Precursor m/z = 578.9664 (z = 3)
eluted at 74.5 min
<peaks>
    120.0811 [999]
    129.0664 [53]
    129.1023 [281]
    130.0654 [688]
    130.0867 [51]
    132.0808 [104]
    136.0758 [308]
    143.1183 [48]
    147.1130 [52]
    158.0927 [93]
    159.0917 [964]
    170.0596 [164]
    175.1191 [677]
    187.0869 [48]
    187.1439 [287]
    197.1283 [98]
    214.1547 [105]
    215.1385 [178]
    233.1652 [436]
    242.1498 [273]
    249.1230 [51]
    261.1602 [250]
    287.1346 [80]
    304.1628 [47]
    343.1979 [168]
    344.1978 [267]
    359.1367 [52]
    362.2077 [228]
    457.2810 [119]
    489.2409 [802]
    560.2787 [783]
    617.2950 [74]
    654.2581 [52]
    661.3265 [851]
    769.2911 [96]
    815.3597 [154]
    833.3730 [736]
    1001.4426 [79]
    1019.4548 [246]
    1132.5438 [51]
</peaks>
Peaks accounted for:
y1 +R 175.1191
y2 +E 304.1628
y4 +GQ 489.2409
y5 +A 560.2787
y6 +T 661.3265
y7 +D[Carbamidomethyl] 833.3730
y8 +W 1019.4548
y9 +I 1132.5438
b2 +IF 261.1602
b3 +T 362.2077
y1-NH3 158.0927
y2-NH3 287.1346
y7-H2O 815.3597
y8-H2O 1001.4426
b3-H2O 344.1978
b4-H2O 457.2810
a2 233.1652
internal AG 129.0664
internal TL-CO 187.1439
internal TL-H2O 197.1283
internal LQ-CO 214.1547
internal TL 215.1385
internal LQ 242.1498
internal FT 249.1230
internal TLQ 343.1979
internal WD[Carbamidomethyl] 359.1367
F immonium 120.0811
W immonium 159.0917
Match: IFTLQIWD[Carbamidomethyl]TAGQER 0.35 / LFTLQIWD[Carbamidomethyl]TAGQER 0.35
I/L variants: identical fragment masses.

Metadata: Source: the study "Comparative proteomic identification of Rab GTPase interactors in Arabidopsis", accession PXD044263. The sample was prepared from Arabidopsis thaliana. The study sought candidate interactors of post-Golgi Rab GTPases in Arabidopsis roots. GFP-tagged RAB-A5c, RAB-A2a and RAB-G3f were pulled down with anti-GFP beads from crosslinked microsomes, with untagged wild-type Col-0 plants as control, about three replicates per line. Interactor lists were ranked by comparing the proteomes. Experimental condition: strain: Col-0; material: roots; treatment: naphthyl acetic acid; dose: 5 µM; time: 3 days after treatment (17 days growth); medium: 0.3x Murashige and Skoog, 1% sucrose, liquid; extract: anti-GFP co-immunoprecipitation of crosslinked microsomes. The digest was prepared with trypsin. Spectra were acquired on Q Exactive.